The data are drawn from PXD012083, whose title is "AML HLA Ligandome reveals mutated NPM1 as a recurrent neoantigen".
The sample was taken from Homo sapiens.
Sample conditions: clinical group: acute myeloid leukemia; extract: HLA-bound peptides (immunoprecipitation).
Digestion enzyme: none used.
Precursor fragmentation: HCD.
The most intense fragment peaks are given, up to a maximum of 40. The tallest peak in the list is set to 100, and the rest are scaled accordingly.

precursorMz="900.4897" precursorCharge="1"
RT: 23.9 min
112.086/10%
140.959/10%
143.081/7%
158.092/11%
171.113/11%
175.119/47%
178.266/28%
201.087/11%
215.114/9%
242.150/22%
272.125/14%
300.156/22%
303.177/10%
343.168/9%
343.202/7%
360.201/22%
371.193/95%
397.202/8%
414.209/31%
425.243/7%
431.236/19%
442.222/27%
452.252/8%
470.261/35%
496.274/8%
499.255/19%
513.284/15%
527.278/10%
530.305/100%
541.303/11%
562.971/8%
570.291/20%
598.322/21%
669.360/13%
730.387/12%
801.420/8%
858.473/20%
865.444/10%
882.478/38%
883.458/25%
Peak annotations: 112.086 = immonium R-NH3, 171.113 = b2, 175.119 = y1, 201.087 = int EA, 242.150 = int LQ, 300.156 = b3, 360.201 = y3, 371.193 = b4, 513.284 = y5-NH3, 530.305 = y5, 541.303 = b6, 669.360 = b7, 730.387 = y7, 882.478 = parent-H2O, 883.458 = parent-NH3
Best match: GLEAGLQGR [confident]
Molecular formula: C37H65N13O13
Calculated monoisotopic mass: 899.4825 Da
Mass error: -0.1 ppm
Bonds covered: 6 of 8
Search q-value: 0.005
Protein: N-acetylmuramoyl-L-alanine amidase (PGLYRP2, Q96PD5)
Residues: 127-135
Species: Homo sapiens
Residues whose order the peaks leave open: G1-L2, G5-L6